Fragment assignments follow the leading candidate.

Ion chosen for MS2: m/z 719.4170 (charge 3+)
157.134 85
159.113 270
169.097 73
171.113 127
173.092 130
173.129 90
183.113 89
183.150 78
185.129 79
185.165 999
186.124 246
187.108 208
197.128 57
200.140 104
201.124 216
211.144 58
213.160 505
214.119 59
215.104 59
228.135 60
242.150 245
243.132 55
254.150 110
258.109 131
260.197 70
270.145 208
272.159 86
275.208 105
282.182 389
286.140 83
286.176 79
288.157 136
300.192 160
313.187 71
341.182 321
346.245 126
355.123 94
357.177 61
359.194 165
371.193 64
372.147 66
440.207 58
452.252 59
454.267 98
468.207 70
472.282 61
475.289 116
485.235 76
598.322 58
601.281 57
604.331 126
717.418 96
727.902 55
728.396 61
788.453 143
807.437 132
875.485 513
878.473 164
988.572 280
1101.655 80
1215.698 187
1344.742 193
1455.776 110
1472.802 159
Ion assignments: 157.134 -> AI-CO internal | 159.113 -> SV-CO internal | 169.097 -> SV-H2O internal | 173.092 -> TA internal | 173.129 -> LS-CO internal | 183.113 -> LS-H2O internal | 185.129 -> AI internal | 185.165 -> a2 | 187.108 -> SV internal | 200.140 -> AK internal | 201.124 -> LS internal | 213.160 -> b2 | 228.135 -> NL internal | 242.150 -> IQ internal | 254.150 -> VTA-H2O internal | 258.109 -> QE internal | 270.145 -> SVT-H2O internal | 272.159 -> VTA internal | 275.208 -> y2 | 282.182 -> b3-H2O | 286.176 -> TAI internal | 288.157 -> SVT internal | 300.192 -> b3 | 313.187 -> AIQ internal | 346.245 -> y3 | 357.177 -> ENL internal | 359.194 -> SVTA internal | 371.193 -> IQE internal | 475.289 -> y4 | 485.235 -> IQEN internal | 604.331 -> y5 | 717.418 -> y6 | 727.902 -> y13-H2O++ | 728.396 -> y13-NH3++ | 788.453 -> y7 | 875.485 -> y8 | 988.572 -> y9 | 1101.655 -> y10 | 1215.698 -> y11 | 1344.742 -> y12 | 1455.776 -> y13-NH3 | 1472.802 -> y13
Best hit: VLSVTAIQENLISALEEAKK (0.99)
Mods: none
Molecular formula: C95H166N24O32
Share of listed intensity explained: 77%
Backbone bonds with an ion: 14 of 19
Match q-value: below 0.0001
Protein's organism: Felis catus
Measured neutral mass: 2155.229 Da
Residues the ladder does not order: V1-L2, V4-I7

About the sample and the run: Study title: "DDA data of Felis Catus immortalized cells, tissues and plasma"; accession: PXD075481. The sample was taken from Felis catus. Recorded for this sample: material: brain tissue; health: healthy. Proteolysis was carried out with trypsin. Instrument: Q Exactive HF; fragmentation: HCD.